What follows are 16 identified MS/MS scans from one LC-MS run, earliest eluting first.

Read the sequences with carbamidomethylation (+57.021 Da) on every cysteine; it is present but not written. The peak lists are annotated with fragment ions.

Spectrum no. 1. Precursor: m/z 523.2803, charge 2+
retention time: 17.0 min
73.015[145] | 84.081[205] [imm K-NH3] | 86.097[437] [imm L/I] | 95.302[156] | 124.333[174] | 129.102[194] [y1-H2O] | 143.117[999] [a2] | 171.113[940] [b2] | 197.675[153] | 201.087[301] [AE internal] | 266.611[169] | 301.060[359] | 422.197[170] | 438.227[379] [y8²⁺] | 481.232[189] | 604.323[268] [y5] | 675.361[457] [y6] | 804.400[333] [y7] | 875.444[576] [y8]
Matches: {"GLAEAEAKEK": 0.90}
Monoisotopic mass: 1044.5451 Da | Error: +0.9 ppm | Bond coverage: 4 of 9 | Protein match: Flotillin-like protein (BATR1942_13320, A0ABM5M099)

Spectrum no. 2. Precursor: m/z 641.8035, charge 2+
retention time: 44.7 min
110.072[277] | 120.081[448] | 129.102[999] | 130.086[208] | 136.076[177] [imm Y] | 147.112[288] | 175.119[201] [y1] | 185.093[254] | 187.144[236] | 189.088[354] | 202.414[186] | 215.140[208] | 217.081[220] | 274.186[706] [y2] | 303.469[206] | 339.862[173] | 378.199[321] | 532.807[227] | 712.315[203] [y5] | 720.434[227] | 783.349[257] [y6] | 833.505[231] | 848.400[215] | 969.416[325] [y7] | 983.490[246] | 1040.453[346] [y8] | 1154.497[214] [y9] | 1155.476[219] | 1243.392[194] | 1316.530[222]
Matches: {"KNAWAYCDVR": 0.99}
Monoisotopic mass: 1281.5924 Da | Error: +0.0 ppm | Bond coverage: 7 of 9 | Protein match: NAD-dependent epimerase/dehydratase (BATR1942_02400, A0ABN3Z690)

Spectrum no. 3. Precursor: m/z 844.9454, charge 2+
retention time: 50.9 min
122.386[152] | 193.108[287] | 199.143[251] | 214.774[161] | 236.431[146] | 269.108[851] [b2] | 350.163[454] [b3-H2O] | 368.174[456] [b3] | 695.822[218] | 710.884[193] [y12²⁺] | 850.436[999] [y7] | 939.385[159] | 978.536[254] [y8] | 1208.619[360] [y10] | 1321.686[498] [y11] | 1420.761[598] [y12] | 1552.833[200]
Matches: {"HMVLETKPNYLSTR": 0.90}
Monoisotopic mass: 1687.8716 Da | Error: +2.8 ppm | Bond coverage: 5 of 13 | Protein match: Transcription termination factor Rho (rho, A0ABM5M231)

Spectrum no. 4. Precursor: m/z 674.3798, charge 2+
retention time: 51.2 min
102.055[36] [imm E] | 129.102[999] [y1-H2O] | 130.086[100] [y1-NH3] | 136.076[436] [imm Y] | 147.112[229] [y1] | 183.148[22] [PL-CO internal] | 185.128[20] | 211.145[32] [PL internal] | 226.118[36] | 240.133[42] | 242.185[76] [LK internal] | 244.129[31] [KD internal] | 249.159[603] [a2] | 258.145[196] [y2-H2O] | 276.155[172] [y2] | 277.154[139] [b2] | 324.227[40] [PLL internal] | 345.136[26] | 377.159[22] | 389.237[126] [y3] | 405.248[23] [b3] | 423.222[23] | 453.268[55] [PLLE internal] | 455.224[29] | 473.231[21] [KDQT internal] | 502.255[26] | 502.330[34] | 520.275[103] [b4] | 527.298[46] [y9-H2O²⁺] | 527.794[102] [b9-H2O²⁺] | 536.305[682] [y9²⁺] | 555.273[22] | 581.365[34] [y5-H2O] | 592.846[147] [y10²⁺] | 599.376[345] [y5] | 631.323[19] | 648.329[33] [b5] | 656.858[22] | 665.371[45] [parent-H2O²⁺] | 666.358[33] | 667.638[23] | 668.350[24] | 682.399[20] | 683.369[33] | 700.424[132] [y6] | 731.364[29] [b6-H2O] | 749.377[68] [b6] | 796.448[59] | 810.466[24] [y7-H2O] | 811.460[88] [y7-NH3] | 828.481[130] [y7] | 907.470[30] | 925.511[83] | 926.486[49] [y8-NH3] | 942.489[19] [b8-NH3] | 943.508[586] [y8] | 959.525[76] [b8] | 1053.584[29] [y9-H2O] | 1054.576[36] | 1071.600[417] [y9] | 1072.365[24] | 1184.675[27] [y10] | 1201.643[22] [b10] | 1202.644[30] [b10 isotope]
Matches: {"YLKDQTPLLEK": 0.99}
Monoisotopic mass: 1346.7446 Da | Error: +0.4 ppm | Bond coverage: 9 of 10 | Protein match: Metalloprotease (BATR1942_06230, A0ABM5LWT2)

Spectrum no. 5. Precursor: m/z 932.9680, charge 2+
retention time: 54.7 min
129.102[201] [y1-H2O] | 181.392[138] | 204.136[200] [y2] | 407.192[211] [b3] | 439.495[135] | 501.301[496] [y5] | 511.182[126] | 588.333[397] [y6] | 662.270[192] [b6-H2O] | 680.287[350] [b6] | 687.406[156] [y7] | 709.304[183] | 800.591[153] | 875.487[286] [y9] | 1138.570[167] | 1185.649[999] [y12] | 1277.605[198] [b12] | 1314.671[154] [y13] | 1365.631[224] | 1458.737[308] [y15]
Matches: {"DKYGSEPNVSTVSPTVGK": 0.90}
Monoisotopic mass: 1863.9214 Da | Error: +0.0 ppm | Bond coverage: 8 of 17 | Protein match: Multifunctional fusion protein (secD, A0ABN3ZG29)

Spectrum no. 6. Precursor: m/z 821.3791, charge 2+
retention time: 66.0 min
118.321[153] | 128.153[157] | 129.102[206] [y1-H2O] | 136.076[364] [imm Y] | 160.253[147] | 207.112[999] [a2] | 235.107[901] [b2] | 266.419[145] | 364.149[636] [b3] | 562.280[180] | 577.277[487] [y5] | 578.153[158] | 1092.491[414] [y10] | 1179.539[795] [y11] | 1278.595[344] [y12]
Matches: {"AYEVSSDEAISEDVK": 0.90}
Monoisotopic mass: 1640.7417 Da | Error: +1.2 ppm | Bond coverage: 5 of 14 | Protein match: DUF1002 domain-containing protein (BATR1942_09960, A0ABN3ZA12)

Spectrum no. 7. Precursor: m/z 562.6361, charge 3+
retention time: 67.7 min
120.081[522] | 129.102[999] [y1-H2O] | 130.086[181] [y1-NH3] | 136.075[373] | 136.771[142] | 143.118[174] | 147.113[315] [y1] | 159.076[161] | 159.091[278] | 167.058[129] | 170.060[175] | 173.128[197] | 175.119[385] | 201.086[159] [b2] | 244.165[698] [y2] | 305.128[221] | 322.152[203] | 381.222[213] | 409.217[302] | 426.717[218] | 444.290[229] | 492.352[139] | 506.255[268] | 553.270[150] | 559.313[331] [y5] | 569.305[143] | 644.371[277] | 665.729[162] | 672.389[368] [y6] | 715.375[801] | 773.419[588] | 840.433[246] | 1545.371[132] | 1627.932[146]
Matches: {"AEKPTSEASLLDTVPK": 0.90}
Monoisotopic mass: 1684.8883 Da | Error: -1.1 ppm | Bond coverage: 5 of 15 | Protein match: Fusion methylase and nucleotide pyrophosphohydrolase (BATR1942_18900, A0ABM5M3G4)

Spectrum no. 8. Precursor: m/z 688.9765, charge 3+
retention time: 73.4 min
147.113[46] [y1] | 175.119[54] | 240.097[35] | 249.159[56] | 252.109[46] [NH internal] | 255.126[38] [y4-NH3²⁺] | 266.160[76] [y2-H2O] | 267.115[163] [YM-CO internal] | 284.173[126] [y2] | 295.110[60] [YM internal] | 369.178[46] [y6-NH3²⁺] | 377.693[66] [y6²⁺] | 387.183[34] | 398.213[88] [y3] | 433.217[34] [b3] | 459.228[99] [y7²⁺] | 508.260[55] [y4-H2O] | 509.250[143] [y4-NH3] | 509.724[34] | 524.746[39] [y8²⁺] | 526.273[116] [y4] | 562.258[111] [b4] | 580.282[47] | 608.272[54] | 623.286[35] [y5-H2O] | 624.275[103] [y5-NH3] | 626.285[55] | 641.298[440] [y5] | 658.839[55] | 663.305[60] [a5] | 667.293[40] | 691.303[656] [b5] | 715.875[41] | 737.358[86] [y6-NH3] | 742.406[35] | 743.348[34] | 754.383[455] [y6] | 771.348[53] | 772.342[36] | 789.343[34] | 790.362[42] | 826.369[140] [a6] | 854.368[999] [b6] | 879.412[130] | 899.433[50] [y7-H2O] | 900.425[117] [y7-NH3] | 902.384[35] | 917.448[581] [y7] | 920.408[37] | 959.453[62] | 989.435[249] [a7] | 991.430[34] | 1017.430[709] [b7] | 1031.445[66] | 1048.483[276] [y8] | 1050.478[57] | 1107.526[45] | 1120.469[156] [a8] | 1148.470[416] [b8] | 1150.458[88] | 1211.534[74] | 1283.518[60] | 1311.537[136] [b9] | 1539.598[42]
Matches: {"RFEEEYYMYLDQNHK": 0.99}
Monoisotopic mass: 2063.9047 Da | Error: +1.4 ppm | Bond coverage: 12 of 14 | Protein match: ATP synthase subunit alpha (atpA, A0ABM5M297)

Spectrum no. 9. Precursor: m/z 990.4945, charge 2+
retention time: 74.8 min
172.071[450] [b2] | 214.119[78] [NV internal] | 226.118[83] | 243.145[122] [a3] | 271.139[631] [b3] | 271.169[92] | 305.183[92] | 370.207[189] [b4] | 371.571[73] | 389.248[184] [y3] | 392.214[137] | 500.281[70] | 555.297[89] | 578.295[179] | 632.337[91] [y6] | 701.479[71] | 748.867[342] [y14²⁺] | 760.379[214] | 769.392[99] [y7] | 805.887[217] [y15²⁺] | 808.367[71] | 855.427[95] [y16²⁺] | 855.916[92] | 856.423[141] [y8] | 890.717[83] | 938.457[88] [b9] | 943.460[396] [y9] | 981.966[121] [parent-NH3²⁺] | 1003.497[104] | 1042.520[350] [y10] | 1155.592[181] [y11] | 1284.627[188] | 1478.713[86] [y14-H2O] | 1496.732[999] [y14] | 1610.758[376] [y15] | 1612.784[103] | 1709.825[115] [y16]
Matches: {"GNVVNPDEIVSSHGADTLR": 0.99}
Monoisotopic mass: 1978.9708 Da | Error: +1.8 ppm | Bond coverage: 11 of 18 | Protein match: Leucine--tRNA ligase (leuS, A0ABM5M0D6)

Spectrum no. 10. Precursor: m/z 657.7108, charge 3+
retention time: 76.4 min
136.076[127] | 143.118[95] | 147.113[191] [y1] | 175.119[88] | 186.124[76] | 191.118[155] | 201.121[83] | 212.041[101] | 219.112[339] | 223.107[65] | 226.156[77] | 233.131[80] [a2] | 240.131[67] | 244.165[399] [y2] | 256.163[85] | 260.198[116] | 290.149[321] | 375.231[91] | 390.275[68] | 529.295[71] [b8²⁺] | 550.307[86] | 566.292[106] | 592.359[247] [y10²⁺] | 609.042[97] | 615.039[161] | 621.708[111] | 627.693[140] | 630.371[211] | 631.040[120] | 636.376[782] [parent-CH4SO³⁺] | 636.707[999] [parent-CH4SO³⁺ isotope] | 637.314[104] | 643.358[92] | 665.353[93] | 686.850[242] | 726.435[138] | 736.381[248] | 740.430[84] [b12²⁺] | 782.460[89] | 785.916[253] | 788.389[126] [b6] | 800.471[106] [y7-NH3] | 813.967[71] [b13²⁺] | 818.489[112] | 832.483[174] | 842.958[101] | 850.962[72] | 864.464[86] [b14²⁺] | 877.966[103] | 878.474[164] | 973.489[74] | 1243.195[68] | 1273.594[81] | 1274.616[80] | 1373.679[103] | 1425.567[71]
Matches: {"M(ox)LLREEIRPLVIM(ox)TPK": 0.90}
Monoisotopic mass: 1970.1057 Da | Error: +2.5 ppm | Bond coverage: 6 of 15 | Protein match: 2-oxoglutarate dehydrogenase E1 component (sucA, A0ABM5LXN8)

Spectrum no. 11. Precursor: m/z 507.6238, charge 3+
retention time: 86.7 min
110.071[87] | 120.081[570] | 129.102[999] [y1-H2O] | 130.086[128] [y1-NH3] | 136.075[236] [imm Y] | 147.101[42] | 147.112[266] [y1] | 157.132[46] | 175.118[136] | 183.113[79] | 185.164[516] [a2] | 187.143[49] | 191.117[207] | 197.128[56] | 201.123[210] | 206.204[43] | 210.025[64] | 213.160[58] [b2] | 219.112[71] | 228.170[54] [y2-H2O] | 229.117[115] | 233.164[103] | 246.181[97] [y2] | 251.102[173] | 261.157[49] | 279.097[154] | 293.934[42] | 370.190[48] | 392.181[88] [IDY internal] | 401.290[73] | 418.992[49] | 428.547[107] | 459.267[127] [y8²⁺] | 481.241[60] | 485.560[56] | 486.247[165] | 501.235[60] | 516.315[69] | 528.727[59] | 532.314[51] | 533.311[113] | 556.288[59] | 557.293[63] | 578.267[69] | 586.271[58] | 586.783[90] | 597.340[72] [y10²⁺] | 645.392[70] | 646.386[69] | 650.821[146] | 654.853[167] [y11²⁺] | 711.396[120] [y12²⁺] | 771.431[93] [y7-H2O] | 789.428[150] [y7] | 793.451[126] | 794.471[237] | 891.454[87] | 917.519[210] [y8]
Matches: {"VIDYIKETAEIVK": 0.99}
Monoisotopic mass: 1519.8498 Da | Error: -0.1 ppm | Bond coverage: 7 of 12 | Protein match: ABC protein involved in RecA-independent precise excision of transposons (BATR1942_01285, A0ABN3Z5H3)

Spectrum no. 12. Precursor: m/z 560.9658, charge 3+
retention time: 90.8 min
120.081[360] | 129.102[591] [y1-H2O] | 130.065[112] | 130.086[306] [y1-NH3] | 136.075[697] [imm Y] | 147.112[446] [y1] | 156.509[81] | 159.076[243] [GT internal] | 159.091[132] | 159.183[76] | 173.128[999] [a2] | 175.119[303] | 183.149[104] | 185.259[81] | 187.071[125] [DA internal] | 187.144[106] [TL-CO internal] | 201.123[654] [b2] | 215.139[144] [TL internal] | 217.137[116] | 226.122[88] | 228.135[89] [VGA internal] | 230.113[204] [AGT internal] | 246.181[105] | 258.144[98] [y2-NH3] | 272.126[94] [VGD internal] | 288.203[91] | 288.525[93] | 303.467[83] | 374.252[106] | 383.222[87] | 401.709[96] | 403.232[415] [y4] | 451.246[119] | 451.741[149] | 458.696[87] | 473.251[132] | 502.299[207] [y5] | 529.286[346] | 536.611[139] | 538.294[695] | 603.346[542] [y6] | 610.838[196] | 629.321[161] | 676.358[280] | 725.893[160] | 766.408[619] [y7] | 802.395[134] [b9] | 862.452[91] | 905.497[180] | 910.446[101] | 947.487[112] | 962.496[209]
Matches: {"SLVGDAGTTLYTVGAQK": 0.90}
Monoisotopic mass: 1679.8730 Da | Error: +1.5 ppm | Bond coverage: 7 of 16 | Protein match: Diaminopimelate decarboxylase (lysA, A0ABM5LYD0)

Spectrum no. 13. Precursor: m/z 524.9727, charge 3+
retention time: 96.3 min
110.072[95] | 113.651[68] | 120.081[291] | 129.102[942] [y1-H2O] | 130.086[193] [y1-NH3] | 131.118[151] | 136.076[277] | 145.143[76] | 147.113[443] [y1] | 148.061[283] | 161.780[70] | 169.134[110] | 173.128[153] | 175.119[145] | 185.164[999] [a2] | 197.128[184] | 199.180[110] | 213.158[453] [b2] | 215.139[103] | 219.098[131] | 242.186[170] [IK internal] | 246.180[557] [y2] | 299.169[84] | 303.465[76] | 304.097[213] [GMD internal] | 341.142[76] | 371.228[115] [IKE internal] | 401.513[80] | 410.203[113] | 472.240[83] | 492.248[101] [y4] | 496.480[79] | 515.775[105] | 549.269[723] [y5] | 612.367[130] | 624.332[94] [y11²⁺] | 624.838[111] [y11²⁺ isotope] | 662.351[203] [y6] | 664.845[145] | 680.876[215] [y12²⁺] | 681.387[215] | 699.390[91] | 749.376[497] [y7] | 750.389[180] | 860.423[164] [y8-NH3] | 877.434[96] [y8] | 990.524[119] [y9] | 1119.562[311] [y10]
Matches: {"VLIKELQSLGMDVK": 0.99}
Monoisotopic mass: 1571.8957 Da | Error: +0.4 ppm | Bond coverage: 11 of 13 | Protein match: DNA-directed RNA polymerase subunit beta (rpoB, A0ABM5M3Q1)

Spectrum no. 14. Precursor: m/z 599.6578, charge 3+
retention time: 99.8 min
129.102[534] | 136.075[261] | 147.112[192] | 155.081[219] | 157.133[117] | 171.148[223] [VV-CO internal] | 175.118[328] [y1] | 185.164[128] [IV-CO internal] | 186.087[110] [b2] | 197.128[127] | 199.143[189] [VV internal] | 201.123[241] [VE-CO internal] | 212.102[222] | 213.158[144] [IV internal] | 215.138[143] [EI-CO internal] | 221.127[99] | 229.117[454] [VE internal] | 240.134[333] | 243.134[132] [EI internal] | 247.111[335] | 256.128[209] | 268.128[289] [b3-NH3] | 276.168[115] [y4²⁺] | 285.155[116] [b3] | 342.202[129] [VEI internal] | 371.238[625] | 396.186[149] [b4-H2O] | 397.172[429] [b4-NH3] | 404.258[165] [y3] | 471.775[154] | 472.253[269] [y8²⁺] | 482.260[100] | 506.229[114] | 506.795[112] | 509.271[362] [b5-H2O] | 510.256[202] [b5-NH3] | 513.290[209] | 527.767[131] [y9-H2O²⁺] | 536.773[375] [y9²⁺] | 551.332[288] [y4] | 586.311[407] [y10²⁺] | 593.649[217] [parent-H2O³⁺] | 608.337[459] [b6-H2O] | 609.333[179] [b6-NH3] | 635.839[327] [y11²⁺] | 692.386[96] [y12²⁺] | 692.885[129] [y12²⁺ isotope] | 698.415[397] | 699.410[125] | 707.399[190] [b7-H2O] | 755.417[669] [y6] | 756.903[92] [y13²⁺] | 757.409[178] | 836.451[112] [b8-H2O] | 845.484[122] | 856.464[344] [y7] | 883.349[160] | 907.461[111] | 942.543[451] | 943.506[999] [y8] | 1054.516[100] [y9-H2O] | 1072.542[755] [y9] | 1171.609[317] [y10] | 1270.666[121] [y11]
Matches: {"QGVEIVVESTGFFTKR": 0.99}
Monoisotopic mass: 1795.9468 Da | Error: +2.6 ppm | Bond coverage: 12 of 15 | Protein match: Glyceraldehyde-3-phosphate dehydrogenase (BATR1942_14955, A0ABM5M1G9)

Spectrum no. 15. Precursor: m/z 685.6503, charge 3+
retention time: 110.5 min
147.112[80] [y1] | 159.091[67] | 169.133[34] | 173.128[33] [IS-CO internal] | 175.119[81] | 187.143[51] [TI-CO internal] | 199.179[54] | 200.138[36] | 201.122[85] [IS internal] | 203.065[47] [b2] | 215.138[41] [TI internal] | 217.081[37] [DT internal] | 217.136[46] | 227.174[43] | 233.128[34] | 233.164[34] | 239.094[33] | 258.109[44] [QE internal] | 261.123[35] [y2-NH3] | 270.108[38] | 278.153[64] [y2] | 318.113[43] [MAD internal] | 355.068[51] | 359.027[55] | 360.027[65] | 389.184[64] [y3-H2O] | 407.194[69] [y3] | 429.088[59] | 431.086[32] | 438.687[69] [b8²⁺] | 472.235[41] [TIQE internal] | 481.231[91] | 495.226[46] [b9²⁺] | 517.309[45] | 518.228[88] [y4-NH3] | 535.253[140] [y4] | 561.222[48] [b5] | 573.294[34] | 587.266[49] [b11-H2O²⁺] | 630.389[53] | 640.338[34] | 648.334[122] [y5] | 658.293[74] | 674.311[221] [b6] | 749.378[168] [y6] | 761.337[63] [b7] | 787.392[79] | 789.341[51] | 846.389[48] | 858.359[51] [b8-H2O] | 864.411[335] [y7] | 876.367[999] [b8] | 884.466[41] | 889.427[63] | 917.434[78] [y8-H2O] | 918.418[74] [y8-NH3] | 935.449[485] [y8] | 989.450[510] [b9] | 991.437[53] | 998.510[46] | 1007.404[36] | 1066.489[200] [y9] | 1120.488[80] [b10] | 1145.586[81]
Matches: {"SDSRDISDIMADTIQEMK": 0.99}
Monoisotopic mass: 2053.9296 Da | Error: -0.3 ppm | Bond coverage: 14 of 17 | Protein match: Lipoprotein (BATR1942_13985, A0ABM5M0W3)

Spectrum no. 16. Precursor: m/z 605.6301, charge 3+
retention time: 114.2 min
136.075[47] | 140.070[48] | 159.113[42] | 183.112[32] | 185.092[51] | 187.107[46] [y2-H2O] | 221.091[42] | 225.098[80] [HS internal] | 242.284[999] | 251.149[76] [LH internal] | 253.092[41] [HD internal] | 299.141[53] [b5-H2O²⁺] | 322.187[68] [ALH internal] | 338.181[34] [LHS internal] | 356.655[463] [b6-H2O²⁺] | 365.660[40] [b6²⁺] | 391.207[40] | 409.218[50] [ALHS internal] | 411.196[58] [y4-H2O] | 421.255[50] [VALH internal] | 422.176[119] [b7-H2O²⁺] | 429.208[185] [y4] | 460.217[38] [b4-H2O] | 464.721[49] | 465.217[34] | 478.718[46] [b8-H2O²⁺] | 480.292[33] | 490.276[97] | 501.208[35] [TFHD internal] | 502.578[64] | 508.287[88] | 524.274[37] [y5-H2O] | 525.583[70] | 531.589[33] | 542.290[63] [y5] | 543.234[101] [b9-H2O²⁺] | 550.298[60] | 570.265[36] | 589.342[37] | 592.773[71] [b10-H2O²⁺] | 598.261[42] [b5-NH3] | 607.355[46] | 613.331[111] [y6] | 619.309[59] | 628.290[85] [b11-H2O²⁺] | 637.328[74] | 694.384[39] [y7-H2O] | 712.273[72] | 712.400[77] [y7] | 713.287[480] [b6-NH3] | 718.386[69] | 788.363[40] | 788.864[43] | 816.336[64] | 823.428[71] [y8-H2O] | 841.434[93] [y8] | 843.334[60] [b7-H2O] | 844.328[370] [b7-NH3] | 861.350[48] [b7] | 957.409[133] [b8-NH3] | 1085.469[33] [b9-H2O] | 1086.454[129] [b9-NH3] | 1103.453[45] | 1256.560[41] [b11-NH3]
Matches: {"QTTFHDMIEVALHSVS": 0.90}
Monoisotopic mass: 1813.8669 Da | Error: +0.9 ppm | Bond coverage: 7 of 15 | Protein match: Purine nucleoside phosphorylase DeoD-type (deoD, A0ABM5LY25)

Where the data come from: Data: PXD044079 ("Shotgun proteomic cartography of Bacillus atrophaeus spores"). Derived from Bacillus atrophaeus ATCC 9372. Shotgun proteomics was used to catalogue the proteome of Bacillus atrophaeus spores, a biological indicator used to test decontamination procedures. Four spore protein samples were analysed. Sample details: strain: ATCC 9372; material: spores; extract: SDS-PAGE single band, trypsin digest. The peptides come from proteins digested with trypsin. Spectrometer: Q Exactive HF.